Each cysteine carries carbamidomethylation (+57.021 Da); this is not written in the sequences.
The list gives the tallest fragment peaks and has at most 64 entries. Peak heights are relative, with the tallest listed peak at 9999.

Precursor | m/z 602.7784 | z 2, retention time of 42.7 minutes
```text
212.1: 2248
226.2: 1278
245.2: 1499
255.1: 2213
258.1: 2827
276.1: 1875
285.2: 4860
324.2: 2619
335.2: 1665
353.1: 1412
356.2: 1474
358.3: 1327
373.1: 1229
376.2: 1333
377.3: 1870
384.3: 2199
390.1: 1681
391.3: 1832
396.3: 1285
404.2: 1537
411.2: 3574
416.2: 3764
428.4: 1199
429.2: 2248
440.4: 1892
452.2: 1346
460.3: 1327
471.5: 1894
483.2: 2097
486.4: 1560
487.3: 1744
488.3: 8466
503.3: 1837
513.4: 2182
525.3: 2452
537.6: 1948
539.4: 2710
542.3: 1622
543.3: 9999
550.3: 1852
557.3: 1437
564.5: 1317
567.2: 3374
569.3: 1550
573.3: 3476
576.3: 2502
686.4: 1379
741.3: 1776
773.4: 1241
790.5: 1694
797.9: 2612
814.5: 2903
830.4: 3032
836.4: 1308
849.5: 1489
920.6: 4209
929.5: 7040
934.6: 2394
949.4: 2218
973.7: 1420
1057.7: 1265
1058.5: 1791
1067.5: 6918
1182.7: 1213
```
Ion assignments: y2 (276.1), b2 (285.2), b3-H2O (324.2), y3 (391.3), y4-NH3 (487.3), y5-H2O (557.3), y6-NH3 (686.4), b7 (814.5), y8 (920.6), b8 (929.5), b9 (1058.5), y9 (1067.5)
Peptide: HFGCQAIDEK
ID confidence: confident, 99%
Alternative assignments: none
PTMs: only the fixed ones; Calculated monoisotopic mass: 1203.5343 Da; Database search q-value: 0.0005; Measured neutral mass: 1203.542 Da; Order not fixed by the main ion series: G3-I7

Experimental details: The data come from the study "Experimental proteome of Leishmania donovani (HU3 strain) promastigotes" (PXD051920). Source organism: Leishmania donovani. Peptides were produced with trypsin as the protease. Mass spectrometer: LTQ Orbitrap Velos. Fragment tolerance: 0.5 m/z.